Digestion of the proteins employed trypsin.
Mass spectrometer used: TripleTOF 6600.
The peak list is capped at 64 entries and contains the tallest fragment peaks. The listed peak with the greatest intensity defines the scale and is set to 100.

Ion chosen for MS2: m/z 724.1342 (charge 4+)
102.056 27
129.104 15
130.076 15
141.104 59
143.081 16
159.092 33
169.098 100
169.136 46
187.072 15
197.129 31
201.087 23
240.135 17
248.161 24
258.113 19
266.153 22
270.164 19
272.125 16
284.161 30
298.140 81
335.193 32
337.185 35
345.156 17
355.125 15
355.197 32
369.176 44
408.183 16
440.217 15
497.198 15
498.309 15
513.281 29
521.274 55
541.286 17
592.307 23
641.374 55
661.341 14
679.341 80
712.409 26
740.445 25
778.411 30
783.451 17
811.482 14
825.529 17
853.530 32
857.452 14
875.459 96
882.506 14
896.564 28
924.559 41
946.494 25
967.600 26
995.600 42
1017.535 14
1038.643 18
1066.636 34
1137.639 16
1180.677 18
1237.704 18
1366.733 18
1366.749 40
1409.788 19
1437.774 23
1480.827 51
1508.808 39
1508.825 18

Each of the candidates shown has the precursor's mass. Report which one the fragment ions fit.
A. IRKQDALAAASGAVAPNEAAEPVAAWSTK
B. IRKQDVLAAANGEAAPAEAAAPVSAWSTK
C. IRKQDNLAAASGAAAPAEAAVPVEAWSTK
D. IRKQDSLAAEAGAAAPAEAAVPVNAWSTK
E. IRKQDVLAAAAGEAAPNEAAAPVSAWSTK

Candidate B. Count of matched b and y ions: 7 for A, 21 for B, 6 for C, 7 for D and 16 for E.

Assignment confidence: secure, 99%
Assigned peaks:
102.056,imm. E
129.104,y1-H2O
141.104,int. AP-CO
143.081,int. AA
159.092,y3-H2O^2
169.098,int. AP
187.072,int. GE
197.129,int. PV
201.087,int. EA
240.135,int. AAP
248.161,y2
272.125,int. EAA
284.161,int. PVS
298.140,int. PAE
335.193,y3
345.156,int. SAW
355.197,int. APVS
369.176,int. EAAP
440.217,int. PAEAA
498.309,b9^2
521.274,y4
592.307,y5
641.374,b5
661.341,y6-H2O
679.341,y6
740.445,b6
778.411,y7
825.529,a7
853.530,b7
857.452,y8-H2O
875.459,y8
896.564,a8
924.559,b8
946.494,y9
967.600,a9
995.600,b9
1017.535,y10
1038.643,a10
1066.636,b10
1180.677,b11
1237.704,b12
1366.749,b13
1409.788,a14
1437.774,b14
1480.827,a15
1508.825,b15